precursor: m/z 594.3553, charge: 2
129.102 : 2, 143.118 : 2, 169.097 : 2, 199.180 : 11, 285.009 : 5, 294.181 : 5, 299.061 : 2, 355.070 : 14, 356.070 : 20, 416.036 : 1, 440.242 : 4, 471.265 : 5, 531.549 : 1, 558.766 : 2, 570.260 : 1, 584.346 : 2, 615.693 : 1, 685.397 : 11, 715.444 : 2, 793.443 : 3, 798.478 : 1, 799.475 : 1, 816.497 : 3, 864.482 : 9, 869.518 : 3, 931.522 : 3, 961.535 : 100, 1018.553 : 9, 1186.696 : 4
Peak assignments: y8 (961.54), a2 (199.18), y7 (864.48), y2 (294.18), y6 (793.44), int PA (169.10), y1-H2O (129.10)
Proposed peptide: IIPALKEEFK (very likely)
Chemical formula: C57H94N12O15
Precursor error: -0.1 ppm
Intensity explained: 57%
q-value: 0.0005
Protein match: Large ribosomal subunit protein uL5c (RPL5, O04603)
Position in protein: 67-76
Species: Arabidopsis thaliana
Order not fixed by the main ion series: L5-E8, F9-K10

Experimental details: The sample analysed here came from Arabidopsis thaliana. Sample conditions: strain: Col-0; extract: anti-YFP co-immunoprecipitate. The digestion used trypsin. The data come from Q Exactive. The software merged each recognised isotope cluster into one peak at charge 1.